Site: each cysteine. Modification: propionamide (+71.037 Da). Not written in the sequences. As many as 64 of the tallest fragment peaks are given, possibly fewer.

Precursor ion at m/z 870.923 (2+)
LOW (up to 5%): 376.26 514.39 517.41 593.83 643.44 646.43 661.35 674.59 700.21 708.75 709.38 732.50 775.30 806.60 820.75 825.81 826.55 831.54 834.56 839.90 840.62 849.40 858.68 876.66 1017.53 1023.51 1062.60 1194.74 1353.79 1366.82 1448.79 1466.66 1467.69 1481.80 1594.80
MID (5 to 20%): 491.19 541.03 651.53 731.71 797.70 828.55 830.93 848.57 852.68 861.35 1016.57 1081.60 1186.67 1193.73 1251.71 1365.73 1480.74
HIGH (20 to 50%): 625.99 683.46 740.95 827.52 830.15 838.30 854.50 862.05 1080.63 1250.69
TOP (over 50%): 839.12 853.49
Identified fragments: 683.46 y12 2+, 625.99 y11 2+, 1250.69 y11, 740.95 y13 2+, 1080.63 y9, 862.05 precursor-H2O 2+, 1251.71 y11 isotope, 1081.60 y9 isotope, 491.19 b4, 1480.74 y13, 1365.73 y12, 1193.73 y10, 1481.80 y13 isotope, 646.43 y5, 1023.51 y8, 643.44 b6-H2O, 1366.82 y12 isotope, 517.41 y4, 661.35 b6, 376.26 b3, 1062.60 y9-H2O, 1594.80 b14, 1448.79 b13-H2O, 1466.66 b13, 876.66 y7, 1467.69 b13 isotope, 1194.74 y10 isotope
Top hit: FIDN[+0.9840]GIGM[+15.9949]TEEEIKK (0.99)
Theoretical neutral mass: 1739.8288 Da
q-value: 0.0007
Species: Clostridioides difficile
Measured neutral mass: 1739.831 Da
Stretches of unproven order: F1-I2, T9-E10, E12-I13

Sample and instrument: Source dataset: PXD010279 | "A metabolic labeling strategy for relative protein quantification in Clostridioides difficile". Material from Clostridioides difficile 630 was analysed. Experimental condition: strain: 630Δerm; material: cells; extract: cytosolic protein fraction; medium: brain heart infusion (BHI) complex medium; time: late exponential phase; internal standard: 15N-labelled cells grown on 15N-CDCM. The peptides result from digestion with trypsin. Mass spectrometer: LTQ Orbitrap Velos. Fragmentation method: CID. The fragment scans are low resolution (about ±0.5 m/z).